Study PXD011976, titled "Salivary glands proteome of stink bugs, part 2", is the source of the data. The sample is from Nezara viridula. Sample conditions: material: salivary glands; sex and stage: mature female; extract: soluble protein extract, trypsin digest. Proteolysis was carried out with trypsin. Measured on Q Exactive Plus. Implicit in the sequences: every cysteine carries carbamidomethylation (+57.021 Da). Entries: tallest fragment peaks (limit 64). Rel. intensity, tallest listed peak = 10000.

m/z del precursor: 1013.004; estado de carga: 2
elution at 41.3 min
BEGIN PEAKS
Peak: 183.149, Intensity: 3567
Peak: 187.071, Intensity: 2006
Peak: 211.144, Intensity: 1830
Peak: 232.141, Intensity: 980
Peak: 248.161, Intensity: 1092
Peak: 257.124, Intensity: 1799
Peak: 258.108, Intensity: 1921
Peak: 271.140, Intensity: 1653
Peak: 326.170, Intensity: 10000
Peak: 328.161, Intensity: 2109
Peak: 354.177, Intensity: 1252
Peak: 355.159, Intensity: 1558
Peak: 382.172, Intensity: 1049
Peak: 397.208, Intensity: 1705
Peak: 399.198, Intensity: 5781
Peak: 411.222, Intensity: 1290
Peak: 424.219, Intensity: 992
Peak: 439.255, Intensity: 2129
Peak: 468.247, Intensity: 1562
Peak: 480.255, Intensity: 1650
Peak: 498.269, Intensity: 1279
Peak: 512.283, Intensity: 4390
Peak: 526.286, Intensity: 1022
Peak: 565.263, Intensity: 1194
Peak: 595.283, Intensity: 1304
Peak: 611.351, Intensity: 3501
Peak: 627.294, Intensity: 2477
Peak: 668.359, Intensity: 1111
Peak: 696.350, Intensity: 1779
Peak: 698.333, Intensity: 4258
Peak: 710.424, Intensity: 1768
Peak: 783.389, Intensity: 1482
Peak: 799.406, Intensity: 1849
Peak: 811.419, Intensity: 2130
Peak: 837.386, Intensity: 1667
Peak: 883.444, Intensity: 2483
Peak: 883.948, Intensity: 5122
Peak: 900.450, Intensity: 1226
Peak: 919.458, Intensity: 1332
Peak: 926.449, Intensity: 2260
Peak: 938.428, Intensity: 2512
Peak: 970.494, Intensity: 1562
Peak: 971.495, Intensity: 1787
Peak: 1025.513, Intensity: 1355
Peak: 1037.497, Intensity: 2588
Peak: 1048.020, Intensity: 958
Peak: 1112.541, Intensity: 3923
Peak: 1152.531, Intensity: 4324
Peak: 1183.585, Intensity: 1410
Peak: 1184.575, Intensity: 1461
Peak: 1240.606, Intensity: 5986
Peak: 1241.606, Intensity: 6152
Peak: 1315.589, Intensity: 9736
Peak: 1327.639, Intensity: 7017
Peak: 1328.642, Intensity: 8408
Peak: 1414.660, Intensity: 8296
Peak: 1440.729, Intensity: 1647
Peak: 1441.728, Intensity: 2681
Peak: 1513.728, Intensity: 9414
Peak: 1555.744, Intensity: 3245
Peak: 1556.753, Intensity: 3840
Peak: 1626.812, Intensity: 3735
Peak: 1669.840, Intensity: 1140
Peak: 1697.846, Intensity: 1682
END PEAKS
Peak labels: y2 (232.14), y4 (480.26), y5 (595.28), y7 (837.39), y8 (938.43), y9 (1037.50), y10 (1152.53), y11 (1315.59), y12 (1414.66), y13 (1513.73), y14 (1626.81), y15 (1697.85), b3 (257.12), b4 (328.16), b5 (399.20), b6 (512.28), b7 (611.35), b8 (710.42), b5-NH3 (382.17), b10-H2O (970.49), internal AQA (271.14), b10-H2O isotope (971.50)
Top candidate: GAQAAIVVYDVTNQDTFGR
Conf.: 0.99
Modified residues: none; Theoretical neutral mass: 2023.9963 Da; Species: Nezara viridula; Measured neutral mass: 2023.993 Da; Order taken from the database: G1-Q3, N13-Q14, T16-F17, G18-R19